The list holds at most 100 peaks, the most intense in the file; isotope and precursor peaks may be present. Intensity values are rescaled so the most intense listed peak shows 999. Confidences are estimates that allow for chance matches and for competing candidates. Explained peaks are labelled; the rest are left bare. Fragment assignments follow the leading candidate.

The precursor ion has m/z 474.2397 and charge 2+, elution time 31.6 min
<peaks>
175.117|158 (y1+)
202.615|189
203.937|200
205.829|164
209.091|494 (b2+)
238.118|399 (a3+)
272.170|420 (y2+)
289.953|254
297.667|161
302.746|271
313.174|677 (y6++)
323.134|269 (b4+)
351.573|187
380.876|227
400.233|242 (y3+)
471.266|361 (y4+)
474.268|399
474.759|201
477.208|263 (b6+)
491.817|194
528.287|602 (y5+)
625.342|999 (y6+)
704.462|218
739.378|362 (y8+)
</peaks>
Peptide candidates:
#1 [Gln->pyro-Glu]-QPGGPGAQPR, probability 99%
Modifications: cyclisation to pyroglutamate on the N-terminus | Monoisotopic mass: 946.4621 Da | Mass error: +2.9 ppm | Explained intensity: 66% | Backbone bonds with an ion: 7 of 9 | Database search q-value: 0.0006 | Protein match: C3H1-type domain-containing protein (CHLRE_13g606750v5, A0A2K3D1I2) | Location: 4095-4104 | Organism: Chlamydomonas reinhardtii

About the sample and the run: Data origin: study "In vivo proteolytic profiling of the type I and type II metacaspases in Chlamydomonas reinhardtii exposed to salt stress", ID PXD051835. This sample is of Chlamydomonas reinhardtii origin. Sample conditions: material: cells; extract: N-terminal peptides enriched by strong cation exchange; mix: wild type (light label) and metacaspase mutant (heavy label). Digestion: trypsin. Instrument and fragmentation method: Q Exactive HF, HCD.